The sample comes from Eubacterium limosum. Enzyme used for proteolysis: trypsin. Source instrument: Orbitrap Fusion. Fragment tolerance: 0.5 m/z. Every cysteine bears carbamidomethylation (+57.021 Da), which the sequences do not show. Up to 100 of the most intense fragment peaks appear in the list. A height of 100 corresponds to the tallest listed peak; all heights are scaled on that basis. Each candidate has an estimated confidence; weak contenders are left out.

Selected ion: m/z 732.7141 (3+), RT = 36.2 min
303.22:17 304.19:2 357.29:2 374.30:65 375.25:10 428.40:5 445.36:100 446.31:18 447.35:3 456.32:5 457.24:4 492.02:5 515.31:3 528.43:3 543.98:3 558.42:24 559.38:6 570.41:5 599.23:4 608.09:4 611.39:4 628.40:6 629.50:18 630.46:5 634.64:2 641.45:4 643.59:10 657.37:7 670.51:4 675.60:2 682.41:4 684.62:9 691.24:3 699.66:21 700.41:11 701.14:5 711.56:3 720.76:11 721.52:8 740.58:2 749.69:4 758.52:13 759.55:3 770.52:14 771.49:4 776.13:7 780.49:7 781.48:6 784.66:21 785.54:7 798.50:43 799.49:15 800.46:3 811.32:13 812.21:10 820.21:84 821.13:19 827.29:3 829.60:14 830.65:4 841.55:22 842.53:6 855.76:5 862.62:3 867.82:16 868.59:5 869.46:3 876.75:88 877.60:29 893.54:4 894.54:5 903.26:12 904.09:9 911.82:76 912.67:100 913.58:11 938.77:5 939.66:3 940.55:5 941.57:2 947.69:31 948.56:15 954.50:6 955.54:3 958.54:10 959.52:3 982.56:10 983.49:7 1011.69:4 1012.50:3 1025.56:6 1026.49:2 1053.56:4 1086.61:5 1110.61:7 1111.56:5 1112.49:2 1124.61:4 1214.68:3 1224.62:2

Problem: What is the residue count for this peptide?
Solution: Its length is 21 residues.

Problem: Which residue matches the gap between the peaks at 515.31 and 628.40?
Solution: Gap of 113.09 observed, consistent with residue mass 113.08 for leucine or isoleucine (L/I).

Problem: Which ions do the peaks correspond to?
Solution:
303.22 y2+
374.30 y3+
445.36 y4+
558.42 y5+
629.50 y6+
758.52 y7+
829.60 y8+
958.54 y9+
1086.61 y10+
543.98 y10++
1214.68 y11+
643.59 y12++
841.55 y16++
515.31 b5+
628.40 b6+
798.50 b8+
982.56 b10+
1110.61 b11+
684.62 b13++
784.66 b15++
820.21 b16++
876.75 b17++
911.82 b18++
947.69 b19++
357.29 y3-NH3+
940.55 y9-H2O+
682.41 b7-NH3+
780.49 b8-H2O+
893.54 b9-H2O+
894.54 b9-NH3+
867.82 b17-H2O++
903.26 b18-H2O++
770.52 a8+
375.25 y3+ M+1
446.31 y4+ M+1
559.38 y5+ M+1
630.46 y6+ M+1
759.55 y7+ M+1
799.49 b8+ M+1
830.65 y8+ M+1
959.52 y9+ M+1
983.49 b10+ M+1
1111.56 b11+ M+1

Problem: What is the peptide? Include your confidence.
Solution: QADAELAVIAQQEAEALAAQR 99%

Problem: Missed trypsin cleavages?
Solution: No, none.

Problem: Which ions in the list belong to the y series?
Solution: y2, y3, y4, y5, y6, y7, y8, y9, y10, y11, y12 and y16.

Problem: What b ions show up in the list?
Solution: b5, b6, b8, b10, b11, b13, b15, b16, b17, b18 and b19.